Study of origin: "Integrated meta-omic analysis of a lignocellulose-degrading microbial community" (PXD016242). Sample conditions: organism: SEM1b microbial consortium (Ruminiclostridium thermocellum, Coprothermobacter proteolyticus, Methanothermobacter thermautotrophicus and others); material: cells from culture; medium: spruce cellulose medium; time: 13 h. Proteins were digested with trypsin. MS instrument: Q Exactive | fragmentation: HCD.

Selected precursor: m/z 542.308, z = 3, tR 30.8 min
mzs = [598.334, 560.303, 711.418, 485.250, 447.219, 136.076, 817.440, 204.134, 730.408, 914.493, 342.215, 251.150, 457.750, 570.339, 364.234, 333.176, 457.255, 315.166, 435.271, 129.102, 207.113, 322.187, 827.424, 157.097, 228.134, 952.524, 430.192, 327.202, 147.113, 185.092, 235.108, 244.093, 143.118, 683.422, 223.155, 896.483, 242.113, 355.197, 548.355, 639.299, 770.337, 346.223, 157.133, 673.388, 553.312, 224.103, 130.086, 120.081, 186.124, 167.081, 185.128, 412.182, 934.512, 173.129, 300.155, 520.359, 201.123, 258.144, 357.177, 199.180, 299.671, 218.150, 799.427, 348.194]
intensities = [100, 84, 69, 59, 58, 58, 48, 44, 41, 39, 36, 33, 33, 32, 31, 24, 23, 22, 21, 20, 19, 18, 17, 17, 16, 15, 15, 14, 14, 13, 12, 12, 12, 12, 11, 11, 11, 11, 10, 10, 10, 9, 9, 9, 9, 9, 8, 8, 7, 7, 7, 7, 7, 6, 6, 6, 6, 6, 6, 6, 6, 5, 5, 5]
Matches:
  YALHLIPSGILNEGK - 99%
Modified residues: none | Formula: C75H121N19O21 | Theoretical neutral mass: 1623.8984 Da | Share of listed intensity explained: 87% | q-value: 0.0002 | Protein's organism: Acetivibrio thermocellus | Order not shown by the fragments: Y1-A2
Peak assignments: {"b5": 598.33, "y5": 560.30, "b6": 711.42, "b4": 485.25, "y4": 447.22, "imm Y": 136.08, "y8": 817.44, "y2": 204.13, "y7": 730.41, "y9": 914.49, "int(LH)": 251.15, "y9++": 457.75, "a5": 570.34, "int(LHL)": 364.23, "y3": 333.18, "a4": 457.26, "y3-H2O": 315.17, "int(ALHL)": 435.27, "y1-H2O": 129.10, "a2": 207.11, "int(ALH)": 322.19, "int(PS-CO)": 157.10, "int(LN)": 228.13, "b9": 952.52, "y4-NH3": 430.19, "y1": 147.11, "int(PS)": 185.09, "b2": 235.11, "int(NE)": 244.09, "a6": 683.42, "int(LH-CO)": 223.16, "y9-H2O": 896.48, "int(PSG)": 242.11, "int(IPSG)": 355.20, "int(AL-CO)": 157.13, "y6": 673.39, "int(PSG-H2O)": 224.10, "y1-NH3": 130.09, "y2-H2O": 186.12, "int(PS-H2O)": 167.08, "int(AL)": 185.13, "b9-H2O": 934.51, "int(SGI)": 258.14, "int(LNE)": 357.18, "b5++": 299.67, "y8-H2O": 799.43, "b3": 348.19}